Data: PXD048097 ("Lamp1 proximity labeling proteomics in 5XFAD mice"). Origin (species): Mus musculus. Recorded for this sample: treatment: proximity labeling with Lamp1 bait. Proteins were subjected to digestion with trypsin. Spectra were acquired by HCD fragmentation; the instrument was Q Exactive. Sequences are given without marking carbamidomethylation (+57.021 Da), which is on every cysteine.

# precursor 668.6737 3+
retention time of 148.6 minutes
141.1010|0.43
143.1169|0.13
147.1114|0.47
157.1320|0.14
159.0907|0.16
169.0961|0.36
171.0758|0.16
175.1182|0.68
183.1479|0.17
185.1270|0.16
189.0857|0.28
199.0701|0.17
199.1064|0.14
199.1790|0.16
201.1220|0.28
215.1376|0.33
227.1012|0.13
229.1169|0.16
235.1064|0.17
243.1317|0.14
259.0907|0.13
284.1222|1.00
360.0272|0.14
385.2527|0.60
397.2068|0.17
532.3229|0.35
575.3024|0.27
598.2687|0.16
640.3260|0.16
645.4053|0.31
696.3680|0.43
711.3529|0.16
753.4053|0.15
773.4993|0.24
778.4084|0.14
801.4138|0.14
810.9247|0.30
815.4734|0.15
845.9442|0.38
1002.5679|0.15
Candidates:
1. ESPADLLEM[Oxidation]NDKLFPLR, firm
Chemical formula: C88H142N22O29S; Precursor error: -2.0 ppm; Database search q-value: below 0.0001; Protein: Reticulon-3 (Rtn3, Q9ES97); Position in protein: 269-285; Measured neutral mass: 2002.999 Da; Order taken from the database: E1-P3, A4-L6, L7-E8, N10-D11, P15-L16
Ions assigned: 175.1182 = y_1 | 189.0857 = a_2 | 199.0701 = b_2-H2O | 284.1222 = internal-PAD | 385.2527 = y_3 | 397.2068 = internal-PADL | 532.3229 = y_4 | 575.3024 = y_9²⁺ | 645.4053 = y_5 | 696.3680 = y_11²⁺ | 773.4993 = y_6 | 801.4138 = y_13-H2O²⁺ | 845.9442 = y_14²⁺ | 1002.5679 = y_8